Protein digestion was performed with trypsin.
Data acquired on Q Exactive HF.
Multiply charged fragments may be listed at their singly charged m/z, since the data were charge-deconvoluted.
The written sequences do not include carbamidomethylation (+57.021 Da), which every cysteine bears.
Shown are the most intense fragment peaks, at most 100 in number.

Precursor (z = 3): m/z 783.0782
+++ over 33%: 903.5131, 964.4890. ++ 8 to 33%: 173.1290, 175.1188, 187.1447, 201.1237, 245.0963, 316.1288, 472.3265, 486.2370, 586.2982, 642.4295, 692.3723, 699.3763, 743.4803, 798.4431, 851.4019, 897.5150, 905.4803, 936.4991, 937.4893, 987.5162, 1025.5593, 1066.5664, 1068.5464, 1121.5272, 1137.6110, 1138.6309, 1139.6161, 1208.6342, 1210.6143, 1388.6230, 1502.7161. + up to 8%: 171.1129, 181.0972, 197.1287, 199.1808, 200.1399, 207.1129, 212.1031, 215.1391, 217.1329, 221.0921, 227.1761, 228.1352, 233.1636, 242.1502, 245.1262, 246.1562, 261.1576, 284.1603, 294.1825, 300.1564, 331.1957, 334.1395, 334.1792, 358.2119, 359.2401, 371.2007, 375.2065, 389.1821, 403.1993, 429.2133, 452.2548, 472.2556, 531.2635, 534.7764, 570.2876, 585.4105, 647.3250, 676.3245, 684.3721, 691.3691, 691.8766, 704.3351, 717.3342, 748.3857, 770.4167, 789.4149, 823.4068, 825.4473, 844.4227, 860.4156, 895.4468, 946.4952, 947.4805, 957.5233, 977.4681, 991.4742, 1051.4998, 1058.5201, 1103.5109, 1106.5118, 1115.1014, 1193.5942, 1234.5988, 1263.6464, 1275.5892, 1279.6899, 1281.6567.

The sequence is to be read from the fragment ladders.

Precursor (3+) at m/z 783.0782: neutral mass 2346.213 Da.

y series from the C-terminal end, starting value H2O + H+ (19.018):
y1 175.1188: +156.1010 = R
y2 246.1562: +71.0374 = A
y3 359.2401: +113.0839 = L/I
y4 472.3265: +113.0864 = L/I
y5 585.4105: +113.0840 = L/I
y6 642.4295: +57.0190 = G
y7 743.4803: +101.0508 = T
y8 903.5131: +160.0328 = C(+57.02)
y9 1066.5664: +163.0533 = Y
y10 1137.6110: +71.0446 = A
y11 1208.6342: +71.0232 = A
y12 1279.6899: +71.0557 = A
Last y ion to MH+: 1067.53 = an unread stretch

We read the b series from the N-terminus, starting from a proton (1.007):
b2 221.0921: +220.0848 = a gap that fits G + Y (order open)
b3 334.1792: +113.0871 = L/I
b(n) 905.4803: +571.3011 = an unread stretch
b(n) 1068.5464: +163.0661 = Y
b(n) 1210.6143: +142.0679 = perhaps A + A
b(n) 1281.6567: +71.0424 = A

Putting the steps together: [gap 220.0848]L[gap 571.3011]YAAAYCTGLLLAR. This is not a full sequence. Read L as L or I.

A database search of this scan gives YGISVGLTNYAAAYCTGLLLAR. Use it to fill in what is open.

Gap 220.0848 -> YG (220.085)
Gap 571.3011 -> SVGLTN (571.297)
Peptide mass: 2346.204 Da (calculated).

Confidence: 0.99
Peak labels: y1 (175.1188); b2 (221.0921); y2 (246.1562); b3 (334.1792); y3 (359.2401); b4-H2O (403.1993); y8²⁺ (452.2548); y4 (472.3265); y5 (585.4105); y6 (642.4295); y7 (743.4803); y8 (903.5131); b9 (905.4803); b10-NH3 (1051.4998); y9 (1066.5664); b10 (1068.5464); y10 (1137.6110); b12-NH3 (1193.5942); y11 (1208.6342); b12 (1210.6143); b13-H2O (1263.6464); y12 (1279.6899); b13 (1281.6567)